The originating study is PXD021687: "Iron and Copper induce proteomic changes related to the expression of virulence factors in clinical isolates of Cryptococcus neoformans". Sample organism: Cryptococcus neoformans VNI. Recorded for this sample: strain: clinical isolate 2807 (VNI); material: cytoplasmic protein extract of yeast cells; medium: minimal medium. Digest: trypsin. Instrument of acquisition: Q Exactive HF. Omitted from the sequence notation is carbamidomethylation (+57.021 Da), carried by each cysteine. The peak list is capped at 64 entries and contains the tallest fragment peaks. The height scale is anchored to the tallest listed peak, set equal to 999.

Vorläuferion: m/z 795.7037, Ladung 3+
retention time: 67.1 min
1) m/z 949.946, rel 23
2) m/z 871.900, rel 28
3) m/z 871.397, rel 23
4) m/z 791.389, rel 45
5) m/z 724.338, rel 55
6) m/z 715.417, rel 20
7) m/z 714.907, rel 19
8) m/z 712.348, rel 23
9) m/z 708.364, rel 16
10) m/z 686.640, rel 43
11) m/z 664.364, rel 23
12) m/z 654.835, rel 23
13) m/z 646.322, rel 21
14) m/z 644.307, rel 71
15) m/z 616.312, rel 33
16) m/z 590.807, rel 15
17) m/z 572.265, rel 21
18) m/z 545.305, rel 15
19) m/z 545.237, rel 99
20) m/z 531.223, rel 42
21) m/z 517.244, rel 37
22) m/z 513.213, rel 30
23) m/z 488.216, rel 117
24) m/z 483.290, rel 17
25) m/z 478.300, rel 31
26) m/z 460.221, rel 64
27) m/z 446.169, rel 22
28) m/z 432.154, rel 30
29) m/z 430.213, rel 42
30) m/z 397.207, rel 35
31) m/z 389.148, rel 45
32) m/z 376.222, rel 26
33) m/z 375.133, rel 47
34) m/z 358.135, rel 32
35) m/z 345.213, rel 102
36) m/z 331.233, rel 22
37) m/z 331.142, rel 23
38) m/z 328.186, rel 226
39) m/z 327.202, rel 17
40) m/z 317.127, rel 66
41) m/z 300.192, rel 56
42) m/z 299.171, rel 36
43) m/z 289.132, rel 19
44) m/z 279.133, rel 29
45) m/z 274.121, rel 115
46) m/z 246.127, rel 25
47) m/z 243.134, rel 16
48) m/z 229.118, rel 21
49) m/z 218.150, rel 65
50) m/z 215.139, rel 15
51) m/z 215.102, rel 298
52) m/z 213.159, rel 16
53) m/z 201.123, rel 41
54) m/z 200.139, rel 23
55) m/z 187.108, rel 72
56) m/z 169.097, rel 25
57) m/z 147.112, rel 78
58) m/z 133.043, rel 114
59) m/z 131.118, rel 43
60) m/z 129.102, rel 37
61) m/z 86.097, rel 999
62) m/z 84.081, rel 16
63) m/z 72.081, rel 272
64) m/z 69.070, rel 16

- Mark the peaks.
  y1	147.112
y2	218.150
y3	331.233
y4	478.300
y6	664.364
y7++	397.207
y10++	590.807
y11++	654.835
y12++	712.348
y14++	791.389
y15++	871.397
y18+++	686.640
y19+++	724.338
b2	215.102
b3	328.186
b4	488.216
b5	545.237
b6	644.307
y1-H2O	129.102
y2-H2O	200.139
y2-NH3	201.123
y11-NH3++	646.322
a2	187.108
a3	300.192
a4	460.221
a5	517.244
a6	616.312
DI internal	229.118
IC-CO internal	246.127
IC internal	274.121
CGV internal	317.127
ICG internal	331.142
DIC internal	389.148
ICGV internal	430.213
DICG internal	446.169
V immonium	72.081
K-NH3 immonium	84.081
L/I immonium	86.097
C(cam) immonium	133.043
y15++ M+1	871.900

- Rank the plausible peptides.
  VDICGVCGTDQHIHEGEFIAK
ID confidence: 99%